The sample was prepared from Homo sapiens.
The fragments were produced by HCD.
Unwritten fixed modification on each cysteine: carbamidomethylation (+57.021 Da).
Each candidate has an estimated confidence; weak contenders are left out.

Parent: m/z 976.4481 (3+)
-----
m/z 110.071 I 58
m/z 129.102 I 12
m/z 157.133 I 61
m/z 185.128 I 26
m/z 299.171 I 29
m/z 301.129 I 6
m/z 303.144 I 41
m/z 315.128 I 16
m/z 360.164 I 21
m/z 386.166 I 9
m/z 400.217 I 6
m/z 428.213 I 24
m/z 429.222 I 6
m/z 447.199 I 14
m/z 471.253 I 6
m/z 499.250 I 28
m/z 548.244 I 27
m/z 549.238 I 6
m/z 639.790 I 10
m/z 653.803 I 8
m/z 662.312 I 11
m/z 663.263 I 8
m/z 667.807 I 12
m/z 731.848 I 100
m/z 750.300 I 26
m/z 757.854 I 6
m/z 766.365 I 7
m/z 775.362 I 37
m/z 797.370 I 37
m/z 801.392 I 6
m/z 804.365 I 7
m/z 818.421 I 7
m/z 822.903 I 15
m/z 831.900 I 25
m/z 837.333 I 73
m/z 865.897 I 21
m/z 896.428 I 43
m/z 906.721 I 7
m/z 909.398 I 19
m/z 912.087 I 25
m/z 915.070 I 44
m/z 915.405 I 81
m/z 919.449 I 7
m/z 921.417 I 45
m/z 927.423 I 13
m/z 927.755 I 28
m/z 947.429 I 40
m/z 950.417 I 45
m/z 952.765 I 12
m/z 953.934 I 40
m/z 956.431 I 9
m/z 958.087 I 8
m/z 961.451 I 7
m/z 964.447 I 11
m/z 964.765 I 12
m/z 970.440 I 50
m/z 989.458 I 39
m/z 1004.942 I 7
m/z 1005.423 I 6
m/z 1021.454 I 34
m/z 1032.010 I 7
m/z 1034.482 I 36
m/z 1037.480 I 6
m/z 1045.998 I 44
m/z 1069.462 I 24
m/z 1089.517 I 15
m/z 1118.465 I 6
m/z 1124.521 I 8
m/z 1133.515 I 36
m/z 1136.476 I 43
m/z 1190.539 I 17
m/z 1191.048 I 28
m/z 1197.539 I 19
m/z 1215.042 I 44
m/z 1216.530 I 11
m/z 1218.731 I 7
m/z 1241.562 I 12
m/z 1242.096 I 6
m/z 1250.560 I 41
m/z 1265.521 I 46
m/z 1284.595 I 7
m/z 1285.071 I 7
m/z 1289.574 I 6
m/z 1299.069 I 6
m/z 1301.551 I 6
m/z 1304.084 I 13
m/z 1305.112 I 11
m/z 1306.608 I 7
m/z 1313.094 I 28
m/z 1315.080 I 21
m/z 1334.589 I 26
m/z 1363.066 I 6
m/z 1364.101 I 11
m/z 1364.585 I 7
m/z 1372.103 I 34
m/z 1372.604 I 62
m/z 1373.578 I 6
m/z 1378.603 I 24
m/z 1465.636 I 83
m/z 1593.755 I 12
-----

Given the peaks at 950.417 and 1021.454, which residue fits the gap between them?
Between the peaks lies a gap of 71.037, matching alanine (A), for which the residue mass is 71.037.

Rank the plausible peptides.
#1 AINEAYKEDYHKSLEDALSSDTSGHF - confident, 99%

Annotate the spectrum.
H immonium 110.071 | a2 157.133 | b2 185.128 | b3 299.171 | int YH 301.129 | y2 303.144 | int NEA 315.128 | y3 360.164 | a4 400.217 | b4 428.213 | int YHK 429.222 | y4 447.199 | a5 471.253 | b5 499.250 | y5 548.244 | b6 662.312 | y6 663.263 | b11 2+ 667.807 | b12 2+ 731.848 | y7 750.300 | b13-H2O 2+ 766.365 | b13 2+ 775.362 | y15 2+ 797.370 | b14-H2O 2+ 822.903 | b14 2+ 831.900 | y8 837.333 | y16 2+ 865.897 | b15 2+ 896.428 | y24 3+ 915.070 | y24 3+ isotope 915.405 | b8 919.449 | y17 2+ 947.429 | y9 950.417 | y25 3+ 952.765 | b16 2+ 953.934 | precursor-H2O 3+ 970.440 | b17 2+ 989.458 | y18 2+ 1004.942 | y10 1021.454 | b9 1034.482 | b18-NH3 2+ 1037.480 | b18 2+ 1045.998 | y19 2+ 1069.462 | b19 2+ 1089.517 | y11-H2O 1118.465 | b20-NH3 2+ 1124.521 | y20 2+ 1133.515 | y11 1136.476 | b21 2+ 1190.539 | b21 2+ isotope 1191.048 | b10 1197.539 | y21 2+ 1215.042 | y22-H2O 2+ 1241.562 | y22 2+ 1250.560 | y12 1265.521 | b23 2+ 1284.595 | b24-H2O 2+ 1304.084 | a11 1306.608 | b24 2+ 1313.094 | y23 2+ 1315.080 | b11 1334.589 | y24 2+ 1372.103 | b25-H2O 2+ 1372.604 | y13 1378.603 | y14 1465.636